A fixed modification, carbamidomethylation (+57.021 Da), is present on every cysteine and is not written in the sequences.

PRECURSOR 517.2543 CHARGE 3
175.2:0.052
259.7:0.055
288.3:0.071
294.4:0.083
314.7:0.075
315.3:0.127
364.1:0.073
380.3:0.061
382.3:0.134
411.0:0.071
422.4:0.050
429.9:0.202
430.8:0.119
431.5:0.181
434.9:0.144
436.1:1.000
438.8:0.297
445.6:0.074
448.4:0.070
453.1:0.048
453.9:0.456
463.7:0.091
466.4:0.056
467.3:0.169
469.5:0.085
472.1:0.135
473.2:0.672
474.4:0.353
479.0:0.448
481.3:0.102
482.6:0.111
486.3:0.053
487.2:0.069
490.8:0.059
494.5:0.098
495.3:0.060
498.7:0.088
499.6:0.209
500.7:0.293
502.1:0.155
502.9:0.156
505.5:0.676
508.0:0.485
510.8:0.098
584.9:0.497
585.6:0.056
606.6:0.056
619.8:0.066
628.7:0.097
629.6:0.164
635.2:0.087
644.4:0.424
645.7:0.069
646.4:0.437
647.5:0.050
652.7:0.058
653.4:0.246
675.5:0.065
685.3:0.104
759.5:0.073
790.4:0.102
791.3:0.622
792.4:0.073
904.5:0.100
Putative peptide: DEHFDFIQSHIR[Label:13C(6)] (confidence 99%)
Mods: a heavy SILAC label on R12
Elemental formula: C63[13C]6H98N20O21
Error: -0.4 ppm
Matched intensity: 48%
Cleavages seen: 10 of 11
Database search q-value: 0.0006
Species: Mus musculus
Neutral mass: 1548.741 Da
Fragment annotation: [(294.4, "y2"), (431.5, "y3"), (259.7, "y4++"), (646.4, "y5"), (759.5, "y6"), (380.3, "y6++"), (453.9, "y7++"), (584.9, "y9++"), (653.4, "y10++"), (436.1, "y10+++"), (479.0, "y11+++"), (382.3, "b3"), (644.4, "b5"), (791.3, "b6"), (904.5, "b7"), (453.1, "b7++"), (685.3, "b11++"), (508.0, "b8-H2O++"), (647.5, "y5 M+1"), (792.4, "b6 M+1")]

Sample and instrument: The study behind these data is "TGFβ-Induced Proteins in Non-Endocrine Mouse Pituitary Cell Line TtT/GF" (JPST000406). Source species: Mus musculus. Recorded for this sample: strain: TtT/GF; material: cultured cells; silac mix: vehicle (light) and SB431542 TGFβ receptor I inhibitor (heavy); fraction: fraction 8. Digestion of the proteins employed trypsin. Run on LTQ Orbitrap. Fragment m/z values are accurate only to about 0.5.